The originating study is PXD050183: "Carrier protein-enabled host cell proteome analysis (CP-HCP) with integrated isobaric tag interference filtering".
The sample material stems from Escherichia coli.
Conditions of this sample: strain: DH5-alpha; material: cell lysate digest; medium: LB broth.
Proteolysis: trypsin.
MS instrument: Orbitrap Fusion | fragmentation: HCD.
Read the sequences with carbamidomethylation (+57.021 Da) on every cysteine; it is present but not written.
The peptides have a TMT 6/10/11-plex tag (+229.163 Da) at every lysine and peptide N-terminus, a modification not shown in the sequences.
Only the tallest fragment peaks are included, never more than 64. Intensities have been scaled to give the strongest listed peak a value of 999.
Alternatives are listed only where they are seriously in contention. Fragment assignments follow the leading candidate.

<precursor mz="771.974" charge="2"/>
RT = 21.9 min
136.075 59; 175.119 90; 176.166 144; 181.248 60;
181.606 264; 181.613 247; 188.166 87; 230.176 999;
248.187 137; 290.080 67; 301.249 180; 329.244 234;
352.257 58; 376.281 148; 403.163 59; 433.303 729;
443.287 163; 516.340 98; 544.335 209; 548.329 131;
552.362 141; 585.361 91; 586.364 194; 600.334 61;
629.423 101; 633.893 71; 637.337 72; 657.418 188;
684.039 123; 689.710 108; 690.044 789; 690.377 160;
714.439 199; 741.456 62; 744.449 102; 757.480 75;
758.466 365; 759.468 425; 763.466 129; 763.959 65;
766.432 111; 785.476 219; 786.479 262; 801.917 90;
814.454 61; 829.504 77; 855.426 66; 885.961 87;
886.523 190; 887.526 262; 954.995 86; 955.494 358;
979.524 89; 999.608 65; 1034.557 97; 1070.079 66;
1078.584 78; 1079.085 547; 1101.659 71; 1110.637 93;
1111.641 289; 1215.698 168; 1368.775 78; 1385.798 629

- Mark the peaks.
  376.28 is y1 +K, 433.30 is y2 +G, 548.33 is y3 +D, 758.47 is y5 +PI, 829.50 is y6 +A, 886.52 is y7 +G, 999.61 is y8 +L, 329.24 is b1 +V, 443.29 is b2 +N, 544.34 is b3 +T, 657.42 is b4 +L, 714.44 is b5 +G, 785.48 is b6 +A, 1110.64 is b9 +PID, 301.25 is a1, 516.34 is a3, 629.42 is a4, 757.48 is a6, 763.47 is precursor-NH3^2+

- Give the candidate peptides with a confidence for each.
  VNTLGAPIDGK, probability 0.99

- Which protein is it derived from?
  ATP synthase subunit alpha (atpA, P0ABB2), residues 108 to 118.

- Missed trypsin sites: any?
  None.

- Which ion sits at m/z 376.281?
  The ion observed at m/z 376.281 is y1. It represents the last residue (K), charge 1+.

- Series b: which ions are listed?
  b1, b2, b3, b4, b5, b6 and b9.